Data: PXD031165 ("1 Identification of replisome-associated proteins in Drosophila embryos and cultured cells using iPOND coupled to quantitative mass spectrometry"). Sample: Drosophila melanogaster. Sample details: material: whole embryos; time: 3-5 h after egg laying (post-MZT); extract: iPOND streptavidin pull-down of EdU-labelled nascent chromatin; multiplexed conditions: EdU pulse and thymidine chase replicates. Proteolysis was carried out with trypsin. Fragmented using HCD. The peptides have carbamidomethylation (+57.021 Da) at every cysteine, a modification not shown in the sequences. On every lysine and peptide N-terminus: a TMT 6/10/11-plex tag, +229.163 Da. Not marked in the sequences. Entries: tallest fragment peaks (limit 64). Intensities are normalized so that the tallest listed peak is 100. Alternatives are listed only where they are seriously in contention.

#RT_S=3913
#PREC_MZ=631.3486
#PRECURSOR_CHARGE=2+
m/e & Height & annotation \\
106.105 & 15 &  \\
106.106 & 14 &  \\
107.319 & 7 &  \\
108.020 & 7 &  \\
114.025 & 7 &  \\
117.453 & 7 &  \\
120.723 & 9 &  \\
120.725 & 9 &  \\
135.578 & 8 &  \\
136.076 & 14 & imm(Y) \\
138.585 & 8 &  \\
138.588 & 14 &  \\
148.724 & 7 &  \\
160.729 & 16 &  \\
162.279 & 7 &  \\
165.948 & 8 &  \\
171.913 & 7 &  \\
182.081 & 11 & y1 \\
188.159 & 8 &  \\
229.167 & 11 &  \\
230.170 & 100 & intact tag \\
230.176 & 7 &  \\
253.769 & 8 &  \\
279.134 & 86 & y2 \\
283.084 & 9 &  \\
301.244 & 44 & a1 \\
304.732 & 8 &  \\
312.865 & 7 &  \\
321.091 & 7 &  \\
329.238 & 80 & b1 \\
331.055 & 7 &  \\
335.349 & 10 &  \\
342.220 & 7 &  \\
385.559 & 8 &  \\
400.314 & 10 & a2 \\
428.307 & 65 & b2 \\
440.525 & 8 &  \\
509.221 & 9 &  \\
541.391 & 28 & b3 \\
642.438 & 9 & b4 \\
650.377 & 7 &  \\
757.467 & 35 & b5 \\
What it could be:
#1 VVLTDPEPY (0.99)
Modifications: only the fixed ones
Chemical formula: C56[13C]4H93N10[15N]O18
Monoisotopic mass: 1260.6805 Da
Precursor error: +1.7 ppm
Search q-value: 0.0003
Cleavage: one end was not made by the enzyme
Order taken from the database: P6-E7